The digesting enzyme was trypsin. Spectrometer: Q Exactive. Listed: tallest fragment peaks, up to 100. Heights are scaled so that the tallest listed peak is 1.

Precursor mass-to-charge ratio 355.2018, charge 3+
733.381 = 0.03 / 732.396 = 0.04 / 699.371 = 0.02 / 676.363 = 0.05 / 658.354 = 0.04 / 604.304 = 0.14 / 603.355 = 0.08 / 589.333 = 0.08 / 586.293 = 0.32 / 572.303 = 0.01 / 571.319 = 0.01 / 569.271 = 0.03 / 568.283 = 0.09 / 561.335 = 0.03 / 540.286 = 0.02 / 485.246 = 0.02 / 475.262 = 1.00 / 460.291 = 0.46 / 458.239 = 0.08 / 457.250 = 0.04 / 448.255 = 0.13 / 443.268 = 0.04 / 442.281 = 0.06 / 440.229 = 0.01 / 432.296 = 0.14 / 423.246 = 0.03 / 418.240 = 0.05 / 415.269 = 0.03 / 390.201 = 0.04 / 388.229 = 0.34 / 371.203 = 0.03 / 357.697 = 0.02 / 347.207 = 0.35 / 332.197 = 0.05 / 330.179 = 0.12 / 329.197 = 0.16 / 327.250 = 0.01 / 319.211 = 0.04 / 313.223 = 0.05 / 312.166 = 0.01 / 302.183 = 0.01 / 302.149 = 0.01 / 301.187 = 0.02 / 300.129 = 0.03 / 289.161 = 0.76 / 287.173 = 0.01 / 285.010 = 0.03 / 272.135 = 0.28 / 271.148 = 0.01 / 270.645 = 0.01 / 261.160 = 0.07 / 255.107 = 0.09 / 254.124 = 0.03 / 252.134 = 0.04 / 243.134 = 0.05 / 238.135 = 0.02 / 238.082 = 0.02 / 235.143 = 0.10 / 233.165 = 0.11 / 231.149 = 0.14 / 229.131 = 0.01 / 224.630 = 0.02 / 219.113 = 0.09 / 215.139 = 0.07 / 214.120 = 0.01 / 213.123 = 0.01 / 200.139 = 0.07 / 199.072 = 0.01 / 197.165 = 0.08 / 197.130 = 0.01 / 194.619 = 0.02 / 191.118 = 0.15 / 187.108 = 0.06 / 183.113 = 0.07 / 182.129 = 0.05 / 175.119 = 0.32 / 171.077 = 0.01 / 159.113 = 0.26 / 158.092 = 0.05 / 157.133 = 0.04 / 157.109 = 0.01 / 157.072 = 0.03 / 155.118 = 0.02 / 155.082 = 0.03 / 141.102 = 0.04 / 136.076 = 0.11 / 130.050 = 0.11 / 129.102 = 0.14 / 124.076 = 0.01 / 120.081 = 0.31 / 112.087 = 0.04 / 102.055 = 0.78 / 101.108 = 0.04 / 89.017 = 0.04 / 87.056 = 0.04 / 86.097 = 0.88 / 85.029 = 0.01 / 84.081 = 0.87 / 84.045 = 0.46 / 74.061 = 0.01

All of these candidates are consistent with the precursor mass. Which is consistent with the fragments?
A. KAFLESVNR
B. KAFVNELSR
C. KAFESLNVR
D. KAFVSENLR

A

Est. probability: 99%
Matched peaks: imm E-H2O 84.045 | imm K-NH3 84.081 | imm L/I 86.097 | imm N 87.056 | a1 101.108 | imm E 102.055 | imm R-NH3 112.087 | imm F 120.081 | y1-H2O 157.109 | y1-NH3 158.092 | int. SV-CO 159.113 | y1 175.119 | b2-H2O 182.129 | b2-NH3 183.113 | int. SV 187.108 | int. AF-CO 191.118 | y3^2+ 194.619 | b2 200.139 | int. VN 214.120 | int. LE-CO 215.139 | int. AF 219.113 | y4-H2O^2+ 229.131 | int. FL-CO 233.165 | y4^2+ 238.135 | int. LE 243.134 | int. FL 261.160 | y2-H2O 271.148 | y2-NH3 272.135 | y2 289.161 | a3 319.211 | b3-H2O 329.197 | b3-NH3 330.179 | int. AFL 332.197 | b3 347.207 | y3-NH3 371.203 | y3 388.229 | int. FLE 390.201 | a4 432.296 | b4-H2O 442.281 | b4-NH3 443.268 | y4-H2O 457.250 | y4-NH3 458.239 | b4 460.291 | y4 475.262 | a5 561.335 | b5-H2O 571.319 | b5-NH3 572.303 | y5-H2O 586.293 | b5 589.333 | y5 604.304 | b6-H2O 658.354 | b6 676.363 | y6-H2O 699.371